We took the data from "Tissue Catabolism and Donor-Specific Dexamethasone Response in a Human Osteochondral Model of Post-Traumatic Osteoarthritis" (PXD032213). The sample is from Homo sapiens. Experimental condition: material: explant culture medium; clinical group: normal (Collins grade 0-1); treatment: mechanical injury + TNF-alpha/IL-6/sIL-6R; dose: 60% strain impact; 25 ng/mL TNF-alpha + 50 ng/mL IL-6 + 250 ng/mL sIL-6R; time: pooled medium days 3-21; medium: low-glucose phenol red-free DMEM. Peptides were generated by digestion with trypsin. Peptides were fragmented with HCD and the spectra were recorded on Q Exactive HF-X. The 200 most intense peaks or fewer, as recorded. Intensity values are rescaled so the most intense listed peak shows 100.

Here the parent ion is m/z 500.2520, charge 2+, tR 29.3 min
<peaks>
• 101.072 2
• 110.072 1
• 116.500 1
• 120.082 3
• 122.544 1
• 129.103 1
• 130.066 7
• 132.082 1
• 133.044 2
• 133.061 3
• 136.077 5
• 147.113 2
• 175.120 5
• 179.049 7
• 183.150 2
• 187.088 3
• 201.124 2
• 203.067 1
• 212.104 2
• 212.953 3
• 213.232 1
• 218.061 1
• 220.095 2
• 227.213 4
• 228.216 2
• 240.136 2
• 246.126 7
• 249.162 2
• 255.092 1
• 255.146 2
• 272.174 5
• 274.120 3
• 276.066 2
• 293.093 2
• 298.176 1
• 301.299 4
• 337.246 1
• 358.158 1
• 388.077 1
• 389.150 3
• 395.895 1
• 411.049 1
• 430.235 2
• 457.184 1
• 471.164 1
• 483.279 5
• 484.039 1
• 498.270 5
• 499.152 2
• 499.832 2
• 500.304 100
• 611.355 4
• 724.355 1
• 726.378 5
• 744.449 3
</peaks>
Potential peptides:
1. SWDLPEPR - 98%
PTMs: none
Formula: C45H66N12O14
Precursor error: +7.3 ppm
Share of listed intensity explained: 16%
Backbone bonds with an ion: 5 of 7
Taxon: Homo sapiens
Measured neutral mass: 998.489 Da
Cleavage: one end was not made by the enzyme
Order not fixed by the main ion series: S1-W2, P5-E6
Interpreted peaks: 175.120 = y1+; 246.126 = a2+; 255.146 = y2-NH3+; 272.174 = y2+; 274.120 = b2+; 389.150 = b3+; 498.270 = y4+; 611.355 = y5+; 726.378 = y6+